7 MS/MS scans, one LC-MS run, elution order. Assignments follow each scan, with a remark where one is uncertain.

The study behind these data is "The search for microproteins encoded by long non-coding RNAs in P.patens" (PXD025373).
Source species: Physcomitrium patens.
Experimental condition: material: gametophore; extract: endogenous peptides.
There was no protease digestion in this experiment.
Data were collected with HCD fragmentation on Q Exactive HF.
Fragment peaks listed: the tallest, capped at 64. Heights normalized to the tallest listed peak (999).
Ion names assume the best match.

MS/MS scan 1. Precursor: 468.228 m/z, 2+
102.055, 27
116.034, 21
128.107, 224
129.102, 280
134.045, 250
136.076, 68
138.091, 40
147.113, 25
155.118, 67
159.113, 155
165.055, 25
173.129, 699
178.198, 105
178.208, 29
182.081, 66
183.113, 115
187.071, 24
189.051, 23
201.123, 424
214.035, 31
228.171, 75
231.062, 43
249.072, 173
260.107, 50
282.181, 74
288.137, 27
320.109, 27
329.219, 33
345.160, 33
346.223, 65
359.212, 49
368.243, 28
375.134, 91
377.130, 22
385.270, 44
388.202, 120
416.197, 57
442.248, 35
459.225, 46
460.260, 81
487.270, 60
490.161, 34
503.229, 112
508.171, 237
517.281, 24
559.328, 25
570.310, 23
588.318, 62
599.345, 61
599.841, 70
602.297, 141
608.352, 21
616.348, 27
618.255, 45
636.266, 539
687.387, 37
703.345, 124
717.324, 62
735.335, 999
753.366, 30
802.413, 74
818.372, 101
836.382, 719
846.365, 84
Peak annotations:
134.045  y1
249.072  y2
320.109  y3
377.130  y4
508.171  y5
636.266  y6
735.335  y7
836.382  y8
201.123  b2
559.328  b5
616.348  b6
687.387  b7
802.413  b8
116.034  y1-H2O
231.062  y2-H2O
490.161  y5-H2O
618.255  y6-H2O
717.324  y7-H2O
818.372  y8-H2O
183.113  b2-H2O
282.181  b3-H2O
173.129  a2
459.225  precursor-H2O^2
187.071  int AD
228.171  int VK
260.107  int MGA
329.219  int TVK
359.212  int VKM
375.134  int MGAD
388.202  int KMGA
460.260  int TVKM
Top hit: VTVKMGADD
Reliability: 99%
Other contenders: none in contention
Modified residues: none; Chemical formula: C38H66N10O15S; Precursor neutral mass: 934.441 Da

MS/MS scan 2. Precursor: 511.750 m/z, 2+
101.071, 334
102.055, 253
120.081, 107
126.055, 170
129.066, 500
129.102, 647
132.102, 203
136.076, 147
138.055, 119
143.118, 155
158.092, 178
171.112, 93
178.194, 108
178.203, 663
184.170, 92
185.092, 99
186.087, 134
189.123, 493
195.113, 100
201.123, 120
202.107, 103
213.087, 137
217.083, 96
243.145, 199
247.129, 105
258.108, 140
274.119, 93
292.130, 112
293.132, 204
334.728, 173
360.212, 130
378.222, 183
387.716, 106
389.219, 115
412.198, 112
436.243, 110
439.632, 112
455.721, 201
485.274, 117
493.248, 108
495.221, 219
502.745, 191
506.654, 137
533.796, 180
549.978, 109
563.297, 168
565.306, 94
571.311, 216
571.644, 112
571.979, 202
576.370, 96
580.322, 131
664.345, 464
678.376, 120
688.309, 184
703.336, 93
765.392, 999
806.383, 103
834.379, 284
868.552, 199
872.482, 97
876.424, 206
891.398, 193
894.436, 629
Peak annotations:
132.102  y1
189.123  y2
563.297  y5
664.345  y6
765.392  y7
894.436  y8
129.066  b2
258.108  b3
703.336  b7
834.379  b8
891.398  b9
171.112  y2-H2O
876.424  y8-H2O
101.071  a2
806.383  a8
502.745  precursor-H2O^2
102.055  imm E
Top hit: GAETTRSMGL
Reliability: 99%
Other contenders: none in contention
Modified residues: none; Chemical formula: C40H71N13O16S; Taxon: Physcomitrium patens; Precursor neutral mass: 1021.485 Da

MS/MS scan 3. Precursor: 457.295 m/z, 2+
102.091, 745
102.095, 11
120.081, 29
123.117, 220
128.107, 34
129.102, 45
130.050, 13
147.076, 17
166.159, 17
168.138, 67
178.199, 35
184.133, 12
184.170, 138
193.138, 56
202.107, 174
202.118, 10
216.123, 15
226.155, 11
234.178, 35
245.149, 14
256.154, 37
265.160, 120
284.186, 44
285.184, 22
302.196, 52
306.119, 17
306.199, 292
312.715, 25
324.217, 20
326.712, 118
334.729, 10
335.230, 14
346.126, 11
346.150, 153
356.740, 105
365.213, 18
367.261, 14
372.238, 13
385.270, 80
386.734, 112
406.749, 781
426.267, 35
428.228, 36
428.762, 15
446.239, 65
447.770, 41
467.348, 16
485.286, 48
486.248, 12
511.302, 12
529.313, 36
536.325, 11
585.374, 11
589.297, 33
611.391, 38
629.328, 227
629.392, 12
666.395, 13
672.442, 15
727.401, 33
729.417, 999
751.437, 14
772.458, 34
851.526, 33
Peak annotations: none made
Top hit: no reliable match
Precursor neutral mass: 912.575 Da

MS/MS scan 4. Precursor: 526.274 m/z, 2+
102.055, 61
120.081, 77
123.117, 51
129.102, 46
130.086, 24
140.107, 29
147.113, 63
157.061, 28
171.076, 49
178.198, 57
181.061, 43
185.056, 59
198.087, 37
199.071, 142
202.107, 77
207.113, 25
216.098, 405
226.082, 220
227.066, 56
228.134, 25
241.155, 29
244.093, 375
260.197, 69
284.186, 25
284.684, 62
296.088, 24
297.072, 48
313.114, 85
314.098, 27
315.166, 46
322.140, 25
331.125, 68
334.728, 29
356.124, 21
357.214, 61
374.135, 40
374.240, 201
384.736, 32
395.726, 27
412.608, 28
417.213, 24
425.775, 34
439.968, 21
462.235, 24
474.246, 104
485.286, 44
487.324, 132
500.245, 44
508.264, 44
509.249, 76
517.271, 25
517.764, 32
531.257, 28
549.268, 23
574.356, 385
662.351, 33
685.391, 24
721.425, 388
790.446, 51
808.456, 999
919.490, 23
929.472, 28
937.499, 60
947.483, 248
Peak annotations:
147.113  y1
260.197  y2
374.240  y3
487.324  y4
574.356  y5
721.425  y6
808.456  y7
937.499  y8
244.093  b2
331.125  b3
129.102  y1-H2O
130.086  y1-NH3
357.214  y3-NH3
790.446  y7-H2O
395.726  y7-H2O^2
919.490  y8-H2O
226.082  b2-H2O
227.066  b2-NH3
313.114  b3-H2O
314.098  b3-NH3
216.098  a2
517.271  precursor-H2O^2
517.764  precursor-NH3^2
228.134  int IN
315.166  int SIN
322.140  int SFS
462.235  int FSIN
102.055  imm E
120.081  imm F
Top hit: NESFSINLK
Reliability: 99%
Other contenders: none in contention
Modified residues: none; Chemical formula: C46H74N12O16; Taxon: Physcomitrium patens; Precursor neutral mass: 1050.533 Da

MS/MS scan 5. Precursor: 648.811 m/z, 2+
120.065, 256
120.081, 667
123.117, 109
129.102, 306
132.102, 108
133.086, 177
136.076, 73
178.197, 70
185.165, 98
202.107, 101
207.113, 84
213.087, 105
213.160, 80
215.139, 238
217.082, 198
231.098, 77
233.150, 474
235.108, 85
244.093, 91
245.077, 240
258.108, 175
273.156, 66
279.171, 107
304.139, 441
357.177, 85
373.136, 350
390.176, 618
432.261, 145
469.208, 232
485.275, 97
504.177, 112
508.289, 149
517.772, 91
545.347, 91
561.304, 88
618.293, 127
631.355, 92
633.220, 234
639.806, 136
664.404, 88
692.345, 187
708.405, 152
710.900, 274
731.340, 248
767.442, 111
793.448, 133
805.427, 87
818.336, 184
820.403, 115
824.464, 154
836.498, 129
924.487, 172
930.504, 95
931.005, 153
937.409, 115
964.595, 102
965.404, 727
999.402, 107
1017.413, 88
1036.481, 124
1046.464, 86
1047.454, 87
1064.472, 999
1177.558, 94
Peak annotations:
120.065  y1
233.150  y2
664.404  y6
793.448  y7
924.487  y8
245.077  b2
373.136  b3
504.177  b4
633.220  b5
818.336  b7
965.404  b8
1064.472  b9
1177.558  b10
215.139  y2-H2O
517.772  y9-H2O^2
1046.464  b9-H2O
1047.454  b9-NH3
217.082  a2
937.409  a8
1036.481  a9
639.806  precursor-H2O^2
185.165  int VL-CO
213.160  int VL
258.108  int EQ
432.261  int KGFV
120.081  imm F
Top hit: DEQMEKGFVLT
Reliability: 99%
Other contenders: none in contention
Modified residues: none; Chemical formula: C56H89N13O20S; Taxon: Physcomitrium patens; Precursor neutral mass: 1295.607 Da

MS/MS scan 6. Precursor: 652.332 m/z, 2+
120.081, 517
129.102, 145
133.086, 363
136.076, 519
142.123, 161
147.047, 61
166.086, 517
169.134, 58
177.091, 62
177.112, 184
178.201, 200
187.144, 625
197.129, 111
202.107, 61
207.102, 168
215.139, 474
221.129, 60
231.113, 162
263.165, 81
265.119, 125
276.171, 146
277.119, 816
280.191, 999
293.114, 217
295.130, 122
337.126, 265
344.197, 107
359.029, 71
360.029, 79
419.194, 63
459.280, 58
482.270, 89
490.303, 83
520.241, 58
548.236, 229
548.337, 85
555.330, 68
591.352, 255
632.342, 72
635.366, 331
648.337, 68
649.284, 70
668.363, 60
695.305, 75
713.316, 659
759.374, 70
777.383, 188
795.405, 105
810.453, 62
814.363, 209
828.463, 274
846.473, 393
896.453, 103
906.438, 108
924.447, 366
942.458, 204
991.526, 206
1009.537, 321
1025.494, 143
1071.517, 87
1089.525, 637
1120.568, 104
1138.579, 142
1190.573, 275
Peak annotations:
166.086  y1
295.130  y2
713.316  y6
814.363  y7
942.458  y8
1089.525  y9
1190.573  y10
215.139  b2
490.303  b4
591.352  b5
846.473  b8
1009.537  b9
1138.579  b10
277.119  y2-H2O
695.305  y6-H2O
924.447  y8-H2O
1071.517  y9-H2O
197.129  b2-H2O
344.197  b3-H2O
828.463  b8-H2O
991.526  b9-H2O
1120.568  b10-H2O
187.144  a2
265.119  int TY
276.171  int FK
293.114  int YE
419.194  int PGTY
548.236  int PGTYE
120.081  imm F
136.076  imm Y
Top hit: ITFKTPGTYEF
Reliability: 99%
Other contenders: none in contention
Modified residues: none; Chemical formula: C63H90N12O18; Taxon: Physcomitrium patens; Precursor neutral mass: 1302.649 Da

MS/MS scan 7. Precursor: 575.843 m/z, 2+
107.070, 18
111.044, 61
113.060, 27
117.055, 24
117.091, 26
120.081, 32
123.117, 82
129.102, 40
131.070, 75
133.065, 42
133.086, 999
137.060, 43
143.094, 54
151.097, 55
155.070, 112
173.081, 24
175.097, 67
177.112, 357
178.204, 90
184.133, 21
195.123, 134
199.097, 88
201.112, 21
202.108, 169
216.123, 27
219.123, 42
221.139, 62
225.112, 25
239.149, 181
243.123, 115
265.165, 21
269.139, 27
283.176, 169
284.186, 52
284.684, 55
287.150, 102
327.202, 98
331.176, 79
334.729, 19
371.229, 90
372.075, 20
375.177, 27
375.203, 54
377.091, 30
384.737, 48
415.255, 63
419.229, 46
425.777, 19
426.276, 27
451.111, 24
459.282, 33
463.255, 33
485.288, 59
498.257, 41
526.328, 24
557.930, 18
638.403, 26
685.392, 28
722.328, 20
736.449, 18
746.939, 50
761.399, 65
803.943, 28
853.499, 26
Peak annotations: none made
Top hit: unidentified
Precursor neutral mass: 1149.671 Da